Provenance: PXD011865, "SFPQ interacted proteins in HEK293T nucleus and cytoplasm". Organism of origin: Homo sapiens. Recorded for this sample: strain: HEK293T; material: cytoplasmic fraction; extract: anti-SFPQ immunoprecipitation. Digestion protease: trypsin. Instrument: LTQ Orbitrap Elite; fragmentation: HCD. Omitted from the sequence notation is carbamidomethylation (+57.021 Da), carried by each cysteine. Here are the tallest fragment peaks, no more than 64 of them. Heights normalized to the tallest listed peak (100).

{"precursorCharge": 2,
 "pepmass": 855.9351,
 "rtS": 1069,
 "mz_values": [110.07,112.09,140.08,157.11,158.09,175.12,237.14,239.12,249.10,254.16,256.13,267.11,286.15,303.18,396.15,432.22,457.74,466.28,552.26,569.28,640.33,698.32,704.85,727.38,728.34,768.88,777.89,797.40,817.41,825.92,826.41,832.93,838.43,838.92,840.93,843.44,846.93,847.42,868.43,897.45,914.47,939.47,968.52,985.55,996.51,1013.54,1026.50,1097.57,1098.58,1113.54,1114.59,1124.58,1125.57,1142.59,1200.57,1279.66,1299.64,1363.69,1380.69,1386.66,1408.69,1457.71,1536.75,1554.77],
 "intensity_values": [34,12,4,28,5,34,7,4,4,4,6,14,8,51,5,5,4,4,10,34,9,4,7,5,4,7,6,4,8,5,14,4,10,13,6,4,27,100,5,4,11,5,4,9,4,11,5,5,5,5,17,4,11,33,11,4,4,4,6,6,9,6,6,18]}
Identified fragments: 110.07 = Imm-H, 112.09 = Imm-R-17, 157.11 = y1-18, 158.09 = y1-17, 175.12 = y1, 237.14 = b2-17, 239.12 = internal-EH-28, 249.10 = internal-EH-18, 254.16 = b2, 256.13 = internal-PAS, 267.11 = internal-EH, 286.15 = y2-17, 303.18 = y2, 396.15 = internal-EHE, 432.22 = y3, 457.74 = b10^2, 552.26 = y4-17, 569.28 = y4, 640.33 = b13^2, 704.85 = b14^2, 768.88 = b15^2, 777.89 = y15^2, 797.40 = y6, 826.41 = b9-17, 843.44 = b9, 846.93 = precursor-18^2, 847.42 = precursor-17^2, 868.43 = y7, 897.45 = b10-17, 914.47 = b10, 939.47 = y8, 985.55 = a11, 996.51 = b11-17, 1013.54 = b11, 1026.50 = y9, 1113.54 = y10, 1114.59 = a12, 1124.58 = b12-18, 1125.57 = b12-17, 1142.59 = b12, 1200.57 = y11, 1279.66 = b13, 1299.64 = y12, 1386.66 = y13, 1408.69 = b14, 1457.71 = y14, 1536.75 = b15, 1554.77 = y15
Top candidate: RPASVSSSAAVEHEQR (99%)
PTMs: none; Chemical formula: C69H115N25O26; Calculated monoisotopic mass: 1709.8445 Da; Intensity explained: 87%; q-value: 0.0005; Protein's organism: Homo sapiens